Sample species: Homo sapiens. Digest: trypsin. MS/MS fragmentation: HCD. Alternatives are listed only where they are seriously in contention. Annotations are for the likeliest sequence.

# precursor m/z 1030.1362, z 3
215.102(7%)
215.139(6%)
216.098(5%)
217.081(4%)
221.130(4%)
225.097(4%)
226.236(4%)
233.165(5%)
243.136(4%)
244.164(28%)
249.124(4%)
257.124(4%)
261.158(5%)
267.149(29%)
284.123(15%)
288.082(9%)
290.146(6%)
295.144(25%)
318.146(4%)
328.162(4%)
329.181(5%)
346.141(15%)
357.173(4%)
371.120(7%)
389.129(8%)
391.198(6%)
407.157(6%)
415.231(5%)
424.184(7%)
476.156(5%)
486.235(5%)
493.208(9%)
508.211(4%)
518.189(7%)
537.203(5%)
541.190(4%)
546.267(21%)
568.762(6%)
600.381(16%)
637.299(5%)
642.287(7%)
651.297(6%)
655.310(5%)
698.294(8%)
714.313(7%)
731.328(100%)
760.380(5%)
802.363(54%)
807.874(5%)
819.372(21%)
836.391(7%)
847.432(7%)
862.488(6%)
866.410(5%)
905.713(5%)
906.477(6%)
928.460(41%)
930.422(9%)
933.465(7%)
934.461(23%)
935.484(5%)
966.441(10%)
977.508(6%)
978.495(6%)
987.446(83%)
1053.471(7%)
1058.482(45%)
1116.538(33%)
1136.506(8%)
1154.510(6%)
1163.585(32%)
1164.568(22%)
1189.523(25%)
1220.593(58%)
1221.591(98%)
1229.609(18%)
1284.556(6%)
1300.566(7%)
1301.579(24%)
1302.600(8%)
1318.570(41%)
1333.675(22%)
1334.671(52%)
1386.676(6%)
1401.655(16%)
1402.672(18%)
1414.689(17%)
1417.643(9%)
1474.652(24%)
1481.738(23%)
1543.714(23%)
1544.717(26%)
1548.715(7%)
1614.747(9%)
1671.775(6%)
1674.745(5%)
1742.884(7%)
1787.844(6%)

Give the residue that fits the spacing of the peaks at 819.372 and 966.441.
They sit 147.069 apart, and that matches phenylalanine (F) (residue mass 147.068).

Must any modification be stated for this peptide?
None.

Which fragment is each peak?
y2 +DR	290.15
y6	731.33
y7 +A	802.36
y8 +Q	930.42
y9 +G	987.45
y10 +A	1058.48
y11 +M	1189.52
y12 +E	1318.57
y13 +V	1417.64
y14 +G	1474.65
y16 +EA	1674.75
y17 +L	1787.84
b3 +ASG	216.10
b8	819.37
b9 +F	966.44
b10 +S	1053.47
b11 +T	1154.51
b12 +F	1301.58
b12²⁺	651.30
b13 +L	1414.69
b14 +E	1543.71
b15 +A	1614.75
b15²⁺	807.87
b16 +G	1671.78
b16²⁺	836.39
y6-NH3	714.31
y12-H2O	1300.57
b11-H2O	1136.51
b11-H2O²⁺	568.76
b12-NH3	1284.56
b12-H2O²⁺	642.29
a13	1386.68
int. TF-CO	221.13
int. FL-CO	233.17
int. TF	249.12
int. AGQ	257.12
int. FL	261.16
int. AGQA	328.16
b14+i	1544.72

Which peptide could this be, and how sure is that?
ASGRFGQDFSTFLEAGVEMAGQAPSQEDR, probability 99%

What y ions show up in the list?
y2, y6, y7, y8, y9, y10, y11, y12, y13, y14, y16 and y17.

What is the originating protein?
Talin-1 (TLN1, Q9Y490), residues 1270 to 1298.